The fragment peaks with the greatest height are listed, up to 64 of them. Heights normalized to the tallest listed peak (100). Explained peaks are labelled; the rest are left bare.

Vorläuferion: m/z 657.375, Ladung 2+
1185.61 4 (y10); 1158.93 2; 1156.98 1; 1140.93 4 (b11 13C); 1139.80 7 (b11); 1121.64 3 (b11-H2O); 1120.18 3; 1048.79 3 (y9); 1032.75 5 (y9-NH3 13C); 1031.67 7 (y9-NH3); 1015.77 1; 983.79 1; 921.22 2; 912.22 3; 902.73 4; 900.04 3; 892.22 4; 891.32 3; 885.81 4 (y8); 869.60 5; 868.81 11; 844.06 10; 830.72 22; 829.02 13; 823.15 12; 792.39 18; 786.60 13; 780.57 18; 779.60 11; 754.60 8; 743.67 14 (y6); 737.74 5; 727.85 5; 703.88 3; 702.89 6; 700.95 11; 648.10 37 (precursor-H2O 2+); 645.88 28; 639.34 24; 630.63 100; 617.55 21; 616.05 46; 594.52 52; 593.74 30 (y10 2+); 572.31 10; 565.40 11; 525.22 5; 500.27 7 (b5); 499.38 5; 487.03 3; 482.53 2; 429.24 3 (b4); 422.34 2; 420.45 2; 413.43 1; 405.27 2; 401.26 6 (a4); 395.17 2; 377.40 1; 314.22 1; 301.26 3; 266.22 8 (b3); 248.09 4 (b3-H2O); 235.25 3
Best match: AGHYAASVIIRR (99%)
Mods: none
Monoisotopic mass: 1312.7364 Da
Bonds covered: 6 of 11
Neutral mass: 1312.735 Da
Stretches of unproven order: A1-G2, S7-R11

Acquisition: Proteins were proteolysed with trypsin. MS2 resolution: low (0.5 m/z tolerance).